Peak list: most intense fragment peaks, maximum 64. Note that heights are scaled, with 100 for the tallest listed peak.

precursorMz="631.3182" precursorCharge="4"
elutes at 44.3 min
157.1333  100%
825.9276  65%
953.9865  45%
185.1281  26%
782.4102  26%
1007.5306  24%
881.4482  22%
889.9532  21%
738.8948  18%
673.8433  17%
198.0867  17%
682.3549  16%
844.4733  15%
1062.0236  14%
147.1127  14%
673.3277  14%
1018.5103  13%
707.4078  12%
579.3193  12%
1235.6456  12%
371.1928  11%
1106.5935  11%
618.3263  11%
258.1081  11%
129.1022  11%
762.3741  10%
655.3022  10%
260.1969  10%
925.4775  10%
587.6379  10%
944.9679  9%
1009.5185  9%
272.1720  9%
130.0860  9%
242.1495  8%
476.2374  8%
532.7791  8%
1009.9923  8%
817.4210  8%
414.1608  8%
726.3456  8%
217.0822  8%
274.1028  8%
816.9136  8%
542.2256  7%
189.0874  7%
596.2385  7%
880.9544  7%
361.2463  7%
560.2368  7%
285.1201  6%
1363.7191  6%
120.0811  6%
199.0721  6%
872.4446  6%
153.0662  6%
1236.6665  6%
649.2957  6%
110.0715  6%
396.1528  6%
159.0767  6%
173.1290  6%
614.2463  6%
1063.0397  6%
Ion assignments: 157.1333 a2 | 825.9276 y14^2 | 953.9865 y17^2 | 185.1281 b2 | 782.4102 y13^2 | 1007.5306 y8 | 881.4482 y15-NH3^2 | 889.9532 y15^2 | 738.8948 y12^2 | 673.8433 y11-NH3^2 | 682.3549 y11^2 | 844.4733 y7 | 1062.0236 y19^2 | 147.1127 y1 | 1018.5103 y18^2 | 707.4078 y6 | 579.3193 y5 | 1235.6456 y10 | 371.1928 int LQE | 1106.5935 y9 | 618.3263 y10^2 | 258.1081 int QE | 129.1022 y1-H2O | 655.3022 b8-H2O | 260.1969 y2 | 925.4775 y16^2 | 130.0860 y1-NH3 | 242.1495 b3 | 1009.9923 y18-NH3^2 | 817.4210 y14-NH3^2 | 726.3456 b9-H2O | 217.0822 int SE | 274.1028 int SEG | 816.9136 y14-H2O^2 | 189.0874 int SE-CO | 880.9544 y15-H2O^2 | 361.2463 y3 | 199.0721 int SE-H2O | 110.0715 imm H | 159.0767 int SA
Leading candidate: AIGSASEGAQSSLQEVYHKSMTLK
Estimated probability: 0.99
Modified residues: none | Formula: C107H176N30O38S | Calculated mass: 2521.2483 Da | Mass error: -1.8 ppm | Share of listed intensity explained: 78% | Cleavages seen: 20 of 23 | Protein match: Proteasome subunit alpha type-5 (PSMA5, P28066) | Precursor neutral mass: 2521.244 Da

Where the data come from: This one is from Homo sapiens. Proteolysis was carried out with trypsin. Frag. method: HCD.